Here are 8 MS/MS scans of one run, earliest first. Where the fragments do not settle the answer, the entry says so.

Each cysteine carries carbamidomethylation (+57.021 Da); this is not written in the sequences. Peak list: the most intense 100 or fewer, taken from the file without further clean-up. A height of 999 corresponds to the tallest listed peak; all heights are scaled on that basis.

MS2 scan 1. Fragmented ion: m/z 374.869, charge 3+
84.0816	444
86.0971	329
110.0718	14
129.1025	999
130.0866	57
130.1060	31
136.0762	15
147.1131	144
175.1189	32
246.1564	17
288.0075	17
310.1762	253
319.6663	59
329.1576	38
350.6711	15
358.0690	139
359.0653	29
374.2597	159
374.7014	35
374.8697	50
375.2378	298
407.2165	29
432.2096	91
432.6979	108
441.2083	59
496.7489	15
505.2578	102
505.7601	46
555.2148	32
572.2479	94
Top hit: LKQDGRDYK, 99%
Share of listed intensity explained: 74%
Bonds covered: 5 of 8
Assignments:
| m/z | ion |
|---|---|
| 147.1131 | y1 |
| 310.1762 | y2 |
| 319.6663 | y5++ |
| 441.2083 | y7++ |
| 505.2578 | y8++ |
| 407.2165 | b7++ |
| 129.1025 | y1-H2O |
| 130.0866 | y1-NH3 |
| 432.6979 | y7-NH3++ |
| 496.7489 | y8-NH3++ |
| 374.8697 | parent+++ |
| 329.1576 | DGR internal |
| 84.0816 | imm K-NH3 |
| 86.0971 | imm L/I |
| 136.0762 | imm Y |
| 130.1060 | y1-H2O 13C |
| 505.7601 | y8++ 13C |

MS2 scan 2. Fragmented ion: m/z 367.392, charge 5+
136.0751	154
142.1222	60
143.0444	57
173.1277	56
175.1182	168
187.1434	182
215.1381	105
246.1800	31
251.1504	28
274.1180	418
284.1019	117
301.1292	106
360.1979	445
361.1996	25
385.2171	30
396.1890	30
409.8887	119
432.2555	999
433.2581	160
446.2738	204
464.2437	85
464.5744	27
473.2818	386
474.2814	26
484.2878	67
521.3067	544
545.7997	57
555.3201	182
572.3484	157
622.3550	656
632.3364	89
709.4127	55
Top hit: GGQTVYHIHMHVLGQR, 99%
Share of listed intensity explained: 32%
Bonds covered: 8 of 15
Assignments:
| m/z | ion |
|---|---|
| 175.1182 | y1 |
| 360.1979 | y3 |
| 473.2818 | y4 |
| 572.3484 | y5 |
| 709.4127 | y6 |
| 545.7997 | y9++ |
| 409.8887 | y10+++ |
| 464.2437 | y11+++ |
| 555.3201 | y5-NH3 |
| 136.0751 | imm Y |
| 361.1996 | y3 13C |
| 464.5744 | y11+++ 13C |
| 474.2814 | y4 13C |

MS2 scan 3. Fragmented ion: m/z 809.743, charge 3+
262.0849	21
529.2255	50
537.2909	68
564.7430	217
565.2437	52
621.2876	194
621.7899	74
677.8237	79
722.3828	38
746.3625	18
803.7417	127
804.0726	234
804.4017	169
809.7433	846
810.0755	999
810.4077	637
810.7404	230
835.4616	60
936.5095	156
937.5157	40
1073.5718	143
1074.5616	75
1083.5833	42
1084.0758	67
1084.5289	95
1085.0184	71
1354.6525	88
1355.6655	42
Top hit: TCAASDRTGHALLHTLYQGNLK, 90%
Share of listed intensity explained: 99%
Bonds covered: 9 of 21
Assignments:
| m/z | ion |
|---|---|
| 722.3828 | y6 |
| 835.4616 | y7 |
| 936.5095 | y8 |
| 1073.5718 | y9 |
| 537.2909 | y9++ |
| 1083.5833 | y20++ |
| 262.0849 | b2 |
| 529.2255 | b10++ |
| 564.7430 | b11++ |
| 621.2876 | b12++ |
| 1354.6525 | b13 |
| 677.8237 | b13++ |
| 746.3625 | b14++ |
| 1084.5289 | b20++ |
| 1074.5616 | y20-H2O++ |
| 803.7417 | parent-H2O+++ |
| 804.0726 | parent-NH3+++ |
| 809.7433 | parent+++ |
| 565.2437 | b11++ 13C |
| 621.7899 | b12++ 13C |
| 804.4017 | parent-NH3+++ 13C |
| 810.0755 | parent+++ 13C |
| 810.4077 | parent+++ 13C2 |
| 810.7404 | parent+++ 13C3 |
| 937.5157 | y8 13C |
| 1084.0758 | y20++ 13C |
| 1355.6655 | b13 13C |

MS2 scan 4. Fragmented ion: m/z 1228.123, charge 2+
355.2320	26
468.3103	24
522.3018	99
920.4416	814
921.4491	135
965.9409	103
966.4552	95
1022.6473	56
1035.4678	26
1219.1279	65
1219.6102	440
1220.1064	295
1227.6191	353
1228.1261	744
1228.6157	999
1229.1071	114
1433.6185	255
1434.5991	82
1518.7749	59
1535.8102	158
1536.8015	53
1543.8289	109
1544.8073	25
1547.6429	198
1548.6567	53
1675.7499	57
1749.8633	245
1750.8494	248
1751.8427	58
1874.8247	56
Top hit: QILLLAQKNPADDDPGEDALYR, 90%
Share of listed intensity explained: 60%
Bonds covered: 9 of 21
Assignments:
| m/z | ion |
|---|---|
| 522.3018 | y4 |
| 920.4416 | y8 |
| 1035.4678 | y9 |
| 1433.6185 | y13 |
| 1547.6429 | y14 |
| 1675.7499 | y15 |
| 1874.8247 | y17 |
| 355.2320 | b3 |
| 468.3103 | b4 |
| 1022.6473 | b9 |
| 1535.8102 | b14 |
| 1518.7749 | b14-NH3 |
| 1219.1279 | parent-H2O++ |
| 1219.6102 | parent-NH3++ |
| 1228.1261 | parent++ |
| 921.4491 | y8 13C |
| 1220.1064 | parent-NH3++ 13C |
| 1536.8015 | b14 13C |
| 1548.6567 | y14 13C |

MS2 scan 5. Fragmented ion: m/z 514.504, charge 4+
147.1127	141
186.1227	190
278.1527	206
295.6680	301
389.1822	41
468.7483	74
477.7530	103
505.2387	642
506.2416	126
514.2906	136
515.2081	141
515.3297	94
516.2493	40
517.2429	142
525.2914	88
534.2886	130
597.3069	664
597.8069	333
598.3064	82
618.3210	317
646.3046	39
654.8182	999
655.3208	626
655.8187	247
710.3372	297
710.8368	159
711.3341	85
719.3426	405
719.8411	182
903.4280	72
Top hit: GKGFDLEDFRDQLQQMK, 90%
Share of listed intensity explained: 83%
Bonds covered: 7 of 16
Assignments:
| m/z | ion |
|---|---|
| 147.1127 | y1 |
| 278.1527 | y2 |
| 597.3069 | y9++ |
| 654.8182 | y10++ |
| 719.3426 | y11++ |
| 186.1227 | b2 |
| 505.2387 | b5 |
| 618.3210 | b6 |
| 389.1822 | y3-NH3 |
| 517.2429 | y4-NH3 |
| 646.3046 | y10-NH3++ |
| 710.3372 | y11-H2O++ |
| 506.2416 | b5 13C |
| 597.8069 | y9++ 13C |
| 598.3064 | y9++ 13C2 |
| 655.3208 | y10++ 13C |
| 655.8187 | y10++ 13C2 |
| 710.8368 | y11-H2O++ 13C |
| 711.3341 | y11-H2O++ 13C2 |
| 719.8411 | y11++ 13C |

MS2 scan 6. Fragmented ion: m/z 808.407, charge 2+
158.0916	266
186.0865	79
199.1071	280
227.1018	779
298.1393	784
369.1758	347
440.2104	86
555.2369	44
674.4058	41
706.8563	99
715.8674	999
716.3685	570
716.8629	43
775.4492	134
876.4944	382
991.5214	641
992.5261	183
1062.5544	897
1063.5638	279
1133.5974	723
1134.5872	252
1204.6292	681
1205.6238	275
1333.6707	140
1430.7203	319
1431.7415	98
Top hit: NAPEAAADTTMAALLR, 99%
Share of listed intensity explained: 96%
Bonds covered: 9 of 15
Assignments:
| m/z | ion |
|---|---|
| 674.4058 | y6 |
| 775.4492 | y7 |
| 876.4944 | y8 |
| 991.5214 | y9 |
| 1062.5544 | y10 |
| 1133.5974 | y11 |
| 1204.6292 | y12 |
| 1333.6707 | y13 |
| 1430.7203 | y14 |
| 715.8674 | y14++ |
| 186.0865 | b2 |
| 706.8563 | y14-H2O++ |
| 158.0916 | a2 |
| 199.1071 | PE-CO internal |
| 227.1018 | PE internal |
| 298.1393 | APE internal |
| 369.1758 | APEA internal |
| 440.2104 | PEAAA internal |
| 555.2369 | PEAAAD internal |
| 716.3685 | y14++ 13C |
| 992.5261 | y9 13C |
| 1063.5638 | y10 13C |
| 1205.6238 | y12 13C |

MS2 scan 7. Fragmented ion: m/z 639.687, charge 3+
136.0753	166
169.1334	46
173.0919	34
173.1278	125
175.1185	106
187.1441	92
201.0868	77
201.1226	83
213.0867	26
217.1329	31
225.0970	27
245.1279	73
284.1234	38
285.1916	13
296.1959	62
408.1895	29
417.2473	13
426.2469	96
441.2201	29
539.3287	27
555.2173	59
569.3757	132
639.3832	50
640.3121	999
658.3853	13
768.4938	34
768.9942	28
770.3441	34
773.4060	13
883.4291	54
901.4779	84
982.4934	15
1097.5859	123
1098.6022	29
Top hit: LSIVPFYPVQDQILER, 90%
Share of listed intensity explained: 32%
Bonds covered: 7 of 15
Assignments:
| m/z | ion |
|---|---|
| 175.1185 | y1 |
| 417.2473 | y3 |
| 658.3853 | y5 |
| 773.4060 | y6 |
| 901.4779 | y7 |
| 1097.5859 | y9 |
| 201.1226 | b2 |
| 296.1959 | b3-H2O |
| 173.1278 | a2 |
| 217.1329 | PF-CO internal |
| 245.1279 | PF internal |
| 408.1895 | PFY internal |
| 136.0753 | imm Y |

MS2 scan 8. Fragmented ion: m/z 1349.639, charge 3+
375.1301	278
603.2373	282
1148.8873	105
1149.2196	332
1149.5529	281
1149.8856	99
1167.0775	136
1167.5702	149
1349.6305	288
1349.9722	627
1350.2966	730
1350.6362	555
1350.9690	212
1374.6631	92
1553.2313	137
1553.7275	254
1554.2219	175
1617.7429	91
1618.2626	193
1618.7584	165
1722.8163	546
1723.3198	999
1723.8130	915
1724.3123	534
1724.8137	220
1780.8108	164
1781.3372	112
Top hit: MQDLDPIETQEWLDALESVLDKEGEDRAHYLMTR, 60%
Assignments:
| m/z | ion |
|---|---|
| 1167.0775 | y20++ |
| 1553.2313 | y26++ |
| 1617.7429 | y27++ |
| 1722.8163 | y29++ |
| 375.1301 | b3 |
| 603.2373 | b5 |
| 1349.6305 | parent+++ |
| 1167.5702 | y20++ 13C |
| 1349.9722 | parent+++ 13C |
| 1350.2966 | parent+++ 13C2 |
| 1350.6362 | parent+++ 13C3 |
| 1553.7275 | y26++ 13C |
| 1554.2219 | y26++ 13C2 |
| 1723.3198 | y29++ 13C |
| 1723.8130 | y29++ 13C2 |
| 1724.3123 | y29++ 13C3 |

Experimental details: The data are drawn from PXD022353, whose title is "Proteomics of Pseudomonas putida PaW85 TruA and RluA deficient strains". The specimen is from Pseudomonas putida KT2440. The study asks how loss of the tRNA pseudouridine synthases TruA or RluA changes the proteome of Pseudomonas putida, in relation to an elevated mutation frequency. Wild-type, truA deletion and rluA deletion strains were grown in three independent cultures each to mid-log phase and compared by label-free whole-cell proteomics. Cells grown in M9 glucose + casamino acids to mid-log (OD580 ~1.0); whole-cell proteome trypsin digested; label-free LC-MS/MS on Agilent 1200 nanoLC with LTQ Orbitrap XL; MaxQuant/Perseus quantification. Recorded for this sample: strain: PaW85 (KT2440 isogenic); material: whole cells; genotype: rluA deletion; medium: M9 glucose + casamino acids; time: mid-log phase. The proteins underwent trypsin digestion. MS used: LTQ Orbitrap XL.